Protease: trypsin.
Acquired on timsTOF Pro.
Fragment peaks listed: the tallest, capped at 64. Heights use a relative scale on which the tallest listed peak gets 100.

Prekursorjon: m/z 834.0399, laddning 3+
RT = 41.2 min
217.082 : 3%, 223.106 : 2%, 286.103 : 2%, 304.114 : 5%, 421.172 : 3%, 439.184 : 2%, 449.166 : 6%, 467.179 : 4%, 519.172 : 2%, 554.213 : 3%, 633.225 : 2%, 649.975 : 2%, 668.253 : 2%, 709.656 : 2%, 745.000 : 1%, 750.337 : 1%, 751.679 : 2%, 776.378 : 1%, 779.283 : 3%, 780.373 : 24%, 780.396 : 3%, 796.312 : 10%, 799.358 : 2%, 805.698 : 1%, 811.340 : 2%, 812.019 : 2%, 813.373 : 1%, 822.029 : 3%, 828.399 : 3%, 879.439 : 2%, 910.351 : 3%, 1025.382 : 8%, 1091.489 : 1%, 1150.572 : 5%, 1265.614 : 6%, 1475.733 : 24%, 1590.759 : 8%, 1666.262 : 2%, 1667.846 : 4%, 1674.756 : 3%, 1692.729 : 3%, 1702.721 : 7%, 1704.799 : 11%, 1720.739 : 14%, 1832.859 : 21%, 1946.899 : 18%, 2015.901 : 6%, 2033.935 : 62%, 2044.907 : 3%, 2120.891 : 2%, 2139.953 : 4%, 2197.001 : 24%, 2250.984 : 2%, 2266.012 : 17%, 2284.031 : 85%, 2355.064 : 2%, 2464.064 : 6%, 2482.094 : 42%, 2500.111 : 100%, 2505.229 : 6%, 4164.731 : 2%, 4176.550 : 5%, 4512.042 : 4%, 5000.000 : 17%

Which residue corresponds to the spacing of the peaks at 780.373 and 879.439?
With a residue mass of 99.068, valine (V) matches the gap of 99.066.

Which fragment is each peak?
780.373  y6
879.439  y7 +V
1150.572  y9 +RD
1475.733  y12 +PID
1590.759  y13 +D
1704.799  y14 +N
1832.859  y15 +Q
1946.899  y16 +N
2033.935  y17 +S
2197.001  y18 +Y
2284.031  y19 +S
217.082  b2 +SE
304.114  b3 +S
467.179  b4 +Y
554.213  b5 +S
668.253  b6 +N
796.312  b7 +Q
910.351  b8 +N
1025.382  b9 +D
811.340  b14^2+
1720.739  b15 +V
2266.012  y19-H2O
286.103  b3-H2O
449.166  b4-H2O
779.283  b7-NH3
1702.721  b15-H2O
439.184  a4
2500.111  prec

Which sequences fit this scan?
SESYSNQNDPIDRDVPYC(+57.02)NVK (prob. 0.99)

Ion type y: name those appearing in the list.
y6, y7, y9, y12, y13, y14, y15, y16, y17, y18 and y19.